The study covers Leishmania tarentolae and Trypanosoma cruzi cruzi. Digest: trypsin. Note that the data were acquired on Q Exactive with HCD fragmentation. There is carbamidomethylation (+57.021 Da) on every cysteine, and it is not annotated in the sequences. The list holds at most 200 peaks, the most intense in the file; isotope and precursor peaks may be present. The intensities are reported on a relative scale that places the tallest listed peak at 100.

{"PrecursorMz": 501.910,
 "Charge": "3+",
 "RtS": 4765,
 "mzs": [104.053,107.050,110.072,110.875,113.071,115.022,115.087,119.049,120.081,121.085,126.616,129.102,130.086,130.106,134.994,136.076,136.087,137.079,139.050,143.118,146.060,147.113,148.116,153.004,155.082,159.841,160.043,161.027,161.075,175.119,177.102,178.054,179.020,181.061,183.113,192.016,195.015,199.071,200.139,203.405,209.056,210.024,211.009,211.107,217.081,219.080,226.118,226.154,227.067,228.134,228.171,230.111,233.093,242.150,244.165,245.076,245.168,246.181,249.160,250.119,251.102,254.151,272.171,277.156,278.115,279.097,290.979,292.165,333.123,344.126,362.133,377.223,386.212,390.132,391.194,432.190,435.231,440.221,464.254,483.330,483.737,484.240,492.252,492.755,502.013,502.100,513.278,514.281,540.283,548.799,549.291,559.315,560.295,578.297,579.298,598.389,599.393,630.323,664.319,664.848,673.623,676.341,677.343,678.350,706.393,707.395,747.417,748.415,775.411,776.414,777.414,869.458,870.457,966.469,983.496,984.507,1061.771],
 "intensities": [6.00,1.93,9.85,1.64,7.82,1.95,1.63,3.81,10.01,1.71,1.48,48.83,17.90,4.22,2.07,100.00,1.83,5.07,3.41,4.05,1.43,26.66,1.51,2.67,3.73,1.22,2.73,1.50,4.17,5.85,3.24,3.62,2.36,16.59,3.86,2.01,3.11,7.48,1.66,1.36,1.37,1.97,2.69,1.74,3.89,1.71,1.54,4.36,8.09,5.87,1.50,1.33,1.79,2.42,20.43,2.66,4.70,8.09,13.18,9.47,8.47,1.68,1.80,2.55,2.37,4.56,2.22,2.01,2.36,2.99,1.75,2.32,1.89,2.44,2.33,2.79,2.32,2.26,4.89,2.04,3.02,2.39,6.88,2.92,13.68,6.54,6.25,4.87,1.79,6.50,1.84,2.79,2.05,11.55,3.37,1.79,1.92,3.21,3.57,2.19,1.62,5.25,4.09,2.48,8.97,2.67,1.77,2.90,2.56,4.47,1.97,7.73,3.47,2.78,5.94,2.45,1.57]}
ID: EDYLNYKNSMVK (0.99)
PTMs: none | Elemental formula: C66H102N16O22S | Theoretical neutral mass: 1502.7075 Da | Explained intensity: 60% | Order taken from the database: E1-D2
Ions assigned:
immonium Y 136.076
y1-H2O 129.102
y1 147.113
y1-NH3 130.086
YL-CO internal 249.160
y5 578.297
NY-CO internal 250.119
y6 706.393
DY-CO internal 251.102
y2 246.181
b2-H2O 227.067
y7 869.458
y8^2 492.252
y9^2 548.799
immonium M 104.053
y8 983.496
LN internal 228.134
immonium Y isotope 137.079
y4 464.254
DY internal 279.097
y1-H2O isotope 130.106
a2 217.081
y7 isotope 870.457
y5 isotope 579.298
y10^2 630.323
y8-NH3^2 483.737
y8^2 isotope 492.755
NSMV internal 432.190
y8-NH3 966.469
y6 isotope 707.395
b2 245.076
YL internal 277.156
y8 isotope 984.507
b3-H2O 390.132
y8-NH3^2 isotope 484.240
NY internal 278.115
NSM internal 333.123
YLN internal 391.194
y3 377.223
y7^2 435.231
y5-H2O 560.295
YK internal 292.165
y9-NH3^2 540.283
SM internal 219.080
LN-CO internal 200.139
y1 isotope 148.116
y2-H2O 228.171
Probably co-isolated: QRLDYVKAGLLPK, charge 3, m/z 500.97; its peaks: y2 244.165, b4 513.278, y6 598.389, b5 676.341, b6 775.411